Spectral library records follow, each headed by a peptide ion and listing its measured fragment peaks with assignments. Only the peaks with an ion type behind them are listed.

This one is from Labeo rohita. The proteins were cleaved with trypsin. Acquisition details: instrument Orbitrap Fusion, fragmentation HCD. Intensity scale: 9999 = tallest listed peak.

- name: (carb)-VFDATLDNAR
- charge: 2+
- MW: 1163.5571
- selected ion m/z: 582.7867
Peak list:
115.085(5073) "a1"
120.079(9999) "imm F"
143.080(2513) "b1"
173.090(758) "internal-AT"
175.117(1771) "y1"
186.086(1055) "internal-NA"
187.069(1366) "internal-DA"
246.155(673) "y2"
263.101(1344) "internal-FD"
290.151(1258) "b2"
360.197(2170) "y3"
405.173(1182) "b3"
475.223(1695) "y4"
503.229(853) "y9-NH3++"
588.303(2063) "y5"
689.352(4757) "y6"
760.391(3093) "y7"
857.403(932) "y8-H2O"
875.414(4477) "y8"
1022.477(4651) "y9"
Assignment confidence: 85%

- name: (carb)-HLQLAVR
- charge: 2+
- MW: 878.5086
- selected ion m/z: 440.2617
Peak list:
110.070(7636) "imm H"
129.111(171) "imm R"
143.117(357) "internal-AV-CO"
153.076(4091) "a1"
158.091(602) "y1-NH3"
171.111(298) "internal-AV"
175.118(3691) "y1"
181.071(3982) "b1"
185.128(221) "internal-LA"
214.153(226) "internal-LQ-CO"
242.148(817) "internal-LQ"
257.159(917) "y2-NH3"
274.186(671) "y2"
276.141(173) "b2-H2O"
294.154(4006) "b2"
313.186(426) "internal-QLA"
328.195(539) "y3-NH3"
345.222(2981) "y3"
355.232(316) "internal-LQL"
405.185(3154) "b3-NH3"
412.250(167) "internal-QLAV"
422.212(249) "b3"
426.267(277) "internal-LQLA"
431.745(1809) "p-NH3++"
458.305(6244) "y4"
518.268(487) "b4-NH3"
569.337(2254) "y5-NH3"
586.363(9882) "y5"
589.307(278) "b5-NH3"
682.424(218) "y6-NH3"
699.445(9999) "y6"
Assignment confidence: 90%

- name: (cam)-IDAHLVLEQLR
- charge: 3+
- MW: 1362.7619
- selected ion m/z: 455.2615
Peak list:
101.070(214) "imm Q"
102.054(765) "imm E"
110.070(3146) "imm H"
143.117(9999) "a1"
158.091(919) "y1-NH3"
175.118(4032) "y1"
181.107(298) "internal-AH-CO"
185.163(870) "internal-LV-CO"
209.101(1107) "internal-AH"
213.158(459) "internal-LV"
215.137(823) "internal-LE-CO"
223.152(428) "internal-HL-CO"
243.132(1058) "internal-LE"
247.619(582) "b4++"
251.149(848) "internal-HL"
258.146(316) "a2"
271.175(493) "y2-NH3"
286.137(659) "b2"
288.201(1247) "y2"
304.161(596) "b5++"
322.185(743) "internal-AHL"
324.129(4037) "internal-DAH"
357.174(630) "b3"
399.235(590) "y3-NH3"
416.260(2598) "y3"
437.212(1057) "internal-DAHL"
466.239(775) "a4"
494.232(2957) "b4"
504.299(1215) "y8++"
527.293(806) "y4-H2O"
539.823(423) "y9++"
545.300(4188) "y4"
597.331(1184) "y10++"
607.312(1121) "b5"
641.362(554) "y5-NH3"
658.383(6297) "y5"
757.451(4872) "y6"
870.534(4005) "y7"
Assignment confidence: 90%

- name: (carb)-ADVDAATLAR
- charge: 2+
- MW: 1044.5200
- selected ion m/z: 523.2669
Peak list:
115.049(1625) "b1"
155.080(316) "internal-AT-H2O"
158.092(403) "y1-NH3"
159.076(538) "internal-DA-CO"
173.091(365) "internal-AT"
175.117(2167) "y1"
187.070(929) "internal-DA"
187.106(1009) "internal-DV-CO"
215.101(945) "internal-DV"
215.136(534) "internal-TL"
230.075(2946) "b2"
246.154(1172) "y2"
286.138(540) "internal-VDA"
301.148(1308) "a3"
329.142(1187) "b3"
330.126(669) "internal-DVD"
401.165(680) "internal-DVDA"
444.171(763) "b4"
460.285(1766) "y4"
515.204(538) "b5"
531.322(2942) "y5"
602.357(4301) "y6"
699.372(474) "y7-H2O"
717.384(9999) "y7"
816.451(1393) "y8"
931.477(1734) "y9"
Assignment confidence: 90%